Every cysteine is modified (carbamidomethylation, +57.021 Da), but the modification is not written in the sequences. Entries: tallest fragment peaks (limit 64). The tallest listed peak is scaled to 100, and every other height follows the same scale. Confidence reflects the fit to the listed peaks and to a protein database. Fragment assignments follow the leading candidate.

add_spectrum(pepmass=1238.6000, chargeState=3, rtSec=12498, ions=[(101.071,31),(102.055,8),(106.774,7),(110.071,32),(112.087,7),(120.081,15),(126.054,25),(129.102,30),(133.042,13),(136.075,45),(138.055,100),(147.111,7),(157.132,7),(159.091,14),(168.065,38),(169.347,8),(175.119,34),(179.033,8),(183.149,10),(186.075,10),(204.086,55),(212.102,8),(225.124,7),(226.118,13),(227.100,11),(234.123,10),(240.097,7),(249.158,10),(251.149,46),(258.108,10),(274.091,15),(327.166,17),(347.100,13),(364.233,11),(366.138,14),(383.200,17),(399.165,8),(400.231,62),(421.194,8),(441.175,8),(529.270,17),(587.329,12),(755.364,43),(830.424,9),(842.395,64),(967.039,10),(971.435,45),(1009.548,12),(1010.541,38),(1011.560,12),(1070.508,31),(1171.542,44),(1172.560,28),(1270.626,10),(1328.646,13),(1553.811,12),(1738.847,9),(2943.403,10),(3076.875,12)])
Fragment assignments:
175.12 y_1 +R
400.23 y_3 +PQ
529.27 y_4 +E
755.36 y_6 +PE
842.40 y_7 +S
971.44 y_8 +E
1070.51 y_9 +V
1171.54 y_10 +T
1270.63 y_11 +V
383.20 y_3-NH3
249.16 a_2
327.17 int. QPT
101.07 imm Q
102.06 imm E
112.09 imm R-NH3
136.08 imm Y
Best match: YLQPTQVSEQEIQ(+0.98)GQELAELTGVTVESPEEPQR (confidence 0.25) / YLQPTQVSEQ(+0.98)EIQGQELAELTGVTVESPEEPQR (confidence 0.20) / YLQPTQVSEQEIQGQ(+0.98)ELAELTGVTVESPEEPQR (confidence 0.20) / YLQPTQVSEQEIQGQELAELTGVTVESPEEPQR via the M+1 peak (confidence 0.15)
Measured neutral mass: 3712.778 Da

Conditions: The analysed material came from Homo sapiens. Sample details: strain: HUVEC (primary human umbilical vein endothelial cells); material: endothelial cells; treatment: interleukin 1-beta; extract: cytoplasmic fraction; method: Q Exactive, data-dependent acquisition, label-free. Fragmentation = HCD.